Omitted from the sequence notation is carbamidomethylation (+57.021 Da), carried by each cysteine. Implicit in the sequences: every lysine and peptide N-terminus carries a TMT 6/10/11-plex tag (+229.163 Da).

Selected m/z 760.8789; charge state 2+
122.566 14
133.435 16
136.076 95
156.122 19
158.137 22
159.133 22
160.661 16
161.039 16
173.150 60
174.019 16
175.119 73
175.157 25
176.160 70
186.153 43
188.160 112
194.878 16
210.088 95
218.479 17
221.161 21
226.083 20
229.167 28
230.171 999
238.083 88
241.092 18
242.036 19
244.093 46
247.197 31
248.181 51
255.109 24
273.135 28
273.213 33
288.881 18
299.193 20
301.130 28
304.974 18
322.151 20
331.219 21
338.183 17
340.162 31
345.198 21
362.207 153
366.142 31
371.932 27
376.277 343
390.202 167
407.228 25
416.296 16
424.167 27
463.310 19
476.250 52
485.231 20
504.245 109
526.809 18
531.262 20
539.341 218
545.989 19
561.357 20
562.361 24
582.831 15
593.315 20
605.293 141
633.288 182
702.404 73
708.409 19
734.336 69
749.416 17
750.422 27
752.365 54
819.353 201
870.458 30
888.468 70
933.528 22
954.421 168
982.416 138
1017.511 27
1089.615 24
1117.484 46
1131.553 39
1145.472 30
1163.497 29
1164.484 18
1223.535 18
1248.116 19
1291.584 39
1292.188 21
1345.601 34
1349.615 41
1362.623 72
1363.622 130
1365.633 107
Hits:
1. CNEEGYYK (confidence 99%)
Modified residues: only the fixed ones; Elemental formula: C61[13C]8H103N13[15N]2O21S; Precursor error: +3.3 ppm; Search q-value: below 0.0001; Protein match: Testican-1 (Spock1, Q62288); Precursor neutral mass: 1519.743 Da; Residues whose order the peaks leave open: E4-G5
Fragment matches: {"y1": 376.277, "y2": 539.341, "y3": 702.404, "y5": 888.468, "y6": 1017.511, "y7": 1131.553, "b1": 390.202, "b2": 504.245, "b3": 633.288, "b5": 819.353, "b6": 982.416, "b7": 1145.472, "y5-H2O": 870.458, "a1": 362.207, "a2": 476.250, "a3": 605.293, "a6": 954.421, "a7": 1117.484, "p-NH3²⁺": 752.365, "imm. Y": 136.076, "intact tag": 230.171}

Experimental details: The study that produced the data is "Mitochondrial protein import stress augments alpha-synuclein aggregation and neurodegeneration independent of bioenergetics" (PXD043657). Material from Mus musculus was analysed. Experimental condition: material: spinal cord, Triton X-100 insoluble fraction; extract: 0.5% Triton X-100 insoluble fraction. Proteolytic enzyme: trypsin. The spectra were recorded on Orbitrap Fusion Lumos.